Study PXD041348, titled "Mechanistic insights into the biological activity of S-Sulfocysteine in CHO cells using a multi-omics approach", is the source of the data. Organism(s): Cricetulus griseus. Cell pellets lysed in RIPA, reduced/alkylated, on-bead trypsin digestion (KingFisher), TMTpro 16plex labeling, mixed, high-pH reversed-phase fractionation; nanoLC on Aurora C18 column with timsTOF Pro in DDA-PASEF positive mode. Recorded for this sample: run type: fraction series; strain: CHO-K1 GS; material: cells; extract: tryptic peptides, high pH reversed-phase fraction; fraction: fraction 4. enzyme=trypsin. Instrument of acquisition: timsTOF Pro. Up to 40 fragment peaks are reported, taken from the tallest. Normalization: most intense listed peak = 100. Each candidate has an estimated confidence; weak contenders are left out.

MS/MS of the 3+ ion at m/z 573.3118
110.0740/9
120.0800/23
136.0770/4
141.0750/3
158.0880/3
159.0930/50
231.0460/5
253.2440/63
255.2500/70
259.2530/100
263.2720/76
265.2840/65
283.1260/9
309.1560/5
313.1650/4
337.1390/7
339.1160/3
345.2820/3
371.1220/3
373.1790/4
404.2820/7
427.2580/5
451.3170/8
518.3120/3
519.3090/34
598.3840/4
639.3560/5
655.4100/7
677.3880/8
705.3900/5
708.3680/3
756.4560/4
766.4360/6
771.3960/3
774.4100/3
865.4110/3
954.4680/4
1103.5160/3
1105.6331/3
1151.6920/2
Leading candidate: [+304.2071]-VDWC[+57.0215]PTGFK[+304.2071]
Match confidence: secure, 99%
Next best: none
Mods: a TMTpro tag on the N-terminus, carbamidomethylation on C4 and a TMTpro tag on K9
Mass error: -1.1 ppm
Intensity explained: 25%
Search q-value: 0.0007
Specificity: one end was not made by the enzyme
Stretches of unproven order: none
Annotated peaks:
- immonium F, 120.0800
- immonium W, 159.0930
- b1, 404.2820
- y5++, 427.2580
- y1, 451.3170
- b2, 519.3090
- y2, 598.3840
- y3, 655.4100
- a3, 677.3880
- b3, 705.3900
- y4, 756.4560
- b4, 865.4110